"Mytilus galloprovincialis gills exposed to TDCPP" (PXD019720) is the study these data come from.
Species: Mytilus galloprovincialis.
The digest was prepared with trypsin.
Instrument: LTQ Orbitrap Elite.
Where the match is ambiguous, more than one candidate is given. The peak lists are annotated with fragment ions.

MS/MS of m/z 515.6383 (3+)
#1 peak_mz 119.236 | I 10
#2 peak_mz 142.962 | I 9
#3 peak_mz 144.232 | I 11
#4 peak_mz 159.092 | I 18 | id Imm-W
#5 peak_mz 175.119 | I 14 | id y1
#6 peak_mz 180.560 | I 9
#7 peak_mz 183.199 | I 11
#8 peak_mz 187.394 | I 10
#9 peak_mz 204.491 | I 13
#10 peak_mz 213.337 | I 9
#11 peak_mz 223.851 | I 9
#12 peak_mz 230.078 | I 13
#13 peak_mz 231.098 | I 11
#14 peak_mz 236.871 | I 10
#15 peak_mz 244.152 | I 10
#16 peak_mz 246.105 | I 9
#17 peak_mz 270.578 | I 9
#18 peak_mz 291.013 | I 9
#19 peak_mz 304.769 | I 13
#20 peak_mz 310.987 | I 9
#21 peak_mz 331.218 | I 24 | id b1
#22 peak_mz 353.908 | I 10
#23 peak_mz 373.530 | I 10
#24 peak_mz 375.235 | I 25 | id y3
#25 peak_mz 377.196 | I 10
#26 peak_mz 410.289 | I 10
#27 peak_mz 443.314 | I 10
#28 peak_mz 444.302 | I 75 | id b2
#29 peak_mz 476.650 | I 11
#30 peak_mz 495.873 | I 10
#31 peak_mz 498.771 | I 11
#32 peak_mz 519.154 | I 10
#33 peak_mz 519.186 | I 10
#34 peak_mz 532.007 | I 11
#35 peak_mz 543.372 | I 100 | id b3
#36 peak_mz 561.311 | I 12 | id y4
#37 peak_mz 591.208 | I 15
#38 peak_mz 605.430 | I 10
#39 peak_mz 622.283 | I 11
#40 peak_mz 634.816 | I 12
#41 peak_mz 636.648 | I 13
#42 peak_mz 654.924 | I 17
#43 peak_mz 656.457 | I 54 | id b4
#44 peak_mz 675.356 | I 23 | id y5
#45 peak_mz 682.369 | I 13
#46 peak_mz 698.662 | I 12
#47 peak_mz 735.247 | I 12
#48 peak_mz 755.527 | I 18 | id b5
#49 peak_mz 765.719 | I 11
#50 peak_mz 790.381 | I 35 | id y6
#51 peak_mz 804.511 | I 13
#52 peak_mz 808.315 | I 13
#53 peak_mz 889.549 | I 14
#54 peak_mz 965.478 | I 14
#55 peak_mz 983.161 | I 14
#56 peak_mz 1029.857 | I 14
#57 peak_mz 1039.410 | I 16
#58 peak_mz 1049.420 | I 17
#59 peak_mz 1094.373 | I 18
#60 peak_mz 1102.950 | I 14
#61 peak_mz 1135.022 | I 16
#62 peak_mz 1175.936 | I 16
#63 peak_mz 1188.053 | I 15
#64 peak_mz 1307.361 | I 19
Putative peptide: [TMT6plex]-TLVLVDNWSLR
Assignment confidence: very high
Molecular formula: C68[13C]4H118N17[15N]O19 | Calculated mass: 1543.8925 Da | Precursor error: +0.4 ppm | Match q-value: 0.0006 | Residues the ladder does not order: S9-L10